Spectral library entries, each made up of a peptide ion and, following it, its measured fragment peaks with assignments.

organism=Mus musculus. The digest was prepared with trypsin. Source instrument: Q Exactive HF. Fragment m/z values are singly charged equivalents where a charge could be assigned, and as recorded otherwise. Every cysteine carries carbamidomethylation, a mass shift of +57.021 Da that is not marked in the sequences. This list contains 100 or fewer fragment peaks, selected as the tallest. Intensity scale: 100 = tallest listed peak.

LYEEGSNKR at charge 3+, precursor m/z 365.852
102.055 5 imm(E)
110.072 5
112.087 1 imm(R-NH3)
117.066 2
119.049 3
129.066 2
129.102 8
136.076 100 imm(Y)
147.044 1
158.092 1 y1-NH3
167.082 1
175.119 16 y1
195.077 4
202.086 4
213.087 3
226.119 1
231.098 5 internal-EE-CO
241.082 7 internal-EE-H2O
247.108 1
249.160 18 a2
252.648 2 y4(2+)
259.092 2 internal-EE
265.118 37 internal-YE-CO
277.154 1 b2
293.113 15 internal-YE
303.214 4 y2
400.230 2 y3-NH3
402.246 3
417.257 4 y3
422.157 1 internal-YEE
455.272 1
473.723 2
489.278 3
504.289 4 y4
543.300 2 y5-H2O
544.284 2 y5-NH3
561.310 39 y5
602.362 2
655.316 2
672.342 16 y6-H2O
690.353 41 y6
783.375 4
784.355 2
801.385 25 y7-H2O
819.395 17 y7
982.459 9 y8
Reliability: confident, 99%

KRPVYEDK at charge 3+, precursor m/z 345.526
101.108 1 a1
102.056 15 imm(E)
110.072 14
112.088 6 imm(R-NH3)
115.087 3
119.050 3
120.081 5
120.595 7
129.053 6
129.067 2
129.103 40 y1-H2O
130.087 40 y1-NH3
134.045 2
134.593 7 b2-NH3(2+)
136.066 1
136.076 100 imm(Y)
143.082 1
147.045 1
147.113 39 y1
152.057 1
157.109 2
158.093 2
169.134 33 internal-PV-CO
174.993 2
175.120 10
185.104 35
187.091 1 y3-H2O(2+)
197.129 9 internal-PV
199.072 2
208.145 4
209.093 5
209.129 16
210.143 1
215.115 1
218.656 87
223.400 1
226.120 12
227.067 3 internal-ED-H2O
227.103 1
227.169 6
230.529 3
232.654 9 b4-NH3(2+)
244.130 8 y2-H2O
245.078 5 internal-ED
245.114 6 y2-NH3
251.151 9
262.141 55 y2
268.178 54 b2-NH3
277.628 5 y4(2+)
282.157 8
293.114 9 internal-YE
325.236 9
329.158 5
347.220 2
353.231 2 internal-RPV
360.193 2 internal-PVY
365.231 2 b3-NH3
373.173 40 y3-H2O
391.183 14 y3
408.142 6 internal-YED
436.221 8 b7-NH3(2+)
436.305 23
444.729 4 b7(2+)
453.332 5 a4
458.732 1
464.300 60 b4-NH3
481.326 2 b4
489.236 1 internal-PVYE
516.294 3 internal-RPVY
519.231 1
554.248 35 y4
599.368 17
616.394 9
617.344 2
627.364 18 b5-NH3
645.338 6
653.316 9 y5
750.371 16 y6
756.407 8 b6-NH3
760.366 9
778.377 1
906.472 34 y7
1017.540 48
Reliability: confident, 99%

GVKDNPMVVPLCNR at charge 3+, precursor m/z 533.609
103.676 3
104.053 9 imm(M)
104.137 6
104.139 3
107.212 3
115.087 5
117.916 3
118.485 3
120.081 5
122.998 4
123.106 3
129.102 5 a2
129.494 3
130.087 3
131.082 3
135.025 3
135.463 4
135.975 3
136.017 4
136.076 3
140.777 3
149.045 3
157.748 6
159.077 5
159.113 3
167.056 5
175.119 22 y1
176.579 3
183.150 3
187.588 3
189.269 3
197.843 3
220.329 3
221.084 3
224.256 3
225.043 8
226.697 3
239.095 18
242.231 3
258.230 3
299.063 6
306.161 7 b6(2+)
312.177 4
330.168 21 y5(2+)
333.682 13
357.684 4
394.219 8
408.882 3
413.226 10
431.733 3
449.193 13 y3
489.952 3
514.263 25 b5
515.319 3
517.275 4
524.272 6
526.310 3
527.313 4
545.340 4
562.278 7 y4
630.358 6
652.330 8
659.330 100 y5
676.887 5
685.335 6
719.880 9
742.355 17 b7
758.399 7 y6
786.426 6
787.428 24
841.423 11 b8
857.467 7 y7
934.448 6
946.051 3
1122.433 3
1341.699 8
1573.878 4
Reliability: confident, 99%

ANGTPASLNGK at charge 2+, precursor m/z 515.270
104.120 4
105.935 3
106.051 3
106.741 3
110.072 4
112.051 3
118.464 5
129.102 21 y1-H2O
135.992 3
136.076 21
141.066 11
141.923 4
147.113 7 y1
147.917 4
157.707 3
157.720 6
158.081 3
158.204 3
165.881 4
169.061 4 b2-NH3
173.093 3
175.119 15
177.759 3
186.087 27 b2
200.139 3
201.124 9 internal-SL
224.321 4
229.557 22
238.083 5
241.388 4
281.125 11
296.021 5
299.136 12
307.721 4
309.119 6
318.178 21 y3
326.146 10 b4-H2O
343.696 21 y7(2+)
460.229 4
475.574 4
476.738 4
483.255 5 internal-PASLN
518.294 5 y5
540.318 4
589.330 5 y6
686.384 100 y7
703.311 17
818.469 4
844.453 9 y9
866.142 4
1066.165 4
Reliability: confident, 99%